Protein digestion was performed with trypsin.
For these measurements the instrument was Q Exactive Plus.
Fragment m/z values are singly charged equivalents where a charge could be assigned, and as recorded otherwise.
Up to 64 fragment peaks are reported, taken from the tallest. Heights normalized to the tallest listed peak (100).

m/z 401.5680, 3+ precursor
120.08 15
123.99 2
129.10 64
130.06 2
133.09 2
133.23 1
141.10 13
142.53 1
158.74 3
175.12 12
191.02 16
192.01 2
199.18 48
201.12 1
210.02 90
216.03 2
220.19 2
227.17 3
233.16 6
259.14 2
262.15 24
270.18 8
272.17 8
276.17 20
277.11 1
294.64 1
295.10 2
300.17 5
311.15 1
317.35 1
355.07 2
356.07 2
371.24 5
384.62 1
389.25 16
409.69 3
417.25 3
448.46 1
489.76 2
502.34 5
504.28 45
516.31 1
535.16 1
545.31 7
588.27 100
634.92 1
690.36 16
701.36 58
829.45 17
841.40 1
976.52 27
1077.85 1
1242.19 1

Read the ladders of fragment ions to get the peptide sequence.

A neutral mass of 1201.682 Da follows from the precursor at m/z 401.5680 with charge 3+.

From a start of water plus a proton (19.018), the y ions read from the C-terminal end:
y1 175.12: +156.10 = R
y2 262.15: +87.03 = S
y? 588.27: +326.12 = perhaps Y + Y
y? 701.36: +113.09 = L/I
y? 829.45: +128.09 = K
y? 976.52: +147.07 = F
Last y ion to whole peptide (MH+): 226.17 = perhaps L/I + L/I

b series, read from the N-terminus, beginning at a proton (1.007):
b2 227.17: +226.16 = perhaps L/I + L/I
b4 502.34: +275.17 = a mass that would fit F + K

Partial sequence: [226.16 Da]FKL[326.12 Da]SR. Read L as L or I.

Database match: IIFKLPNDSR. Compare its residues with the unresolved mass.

226.16 = II (calculated 226.168)
326.12 = PND (calculated 326.123)
The peptide's calculated mass is 1201.682 Da.

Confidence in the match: very strong
Assignments: 175.12 is y1+, 262.15 is y2+, 588.27 is y5+, 294.64 is y5++, 701.36 is y6+, 829.45 is y7+, 976.52 is y8+, 545.31 is y9++, 227.17 is b2+, 502.34 is b4+, 199.18 is a2+, 276.17 is int. FK, 389.25 is int. IFK, 120.08 is immonium F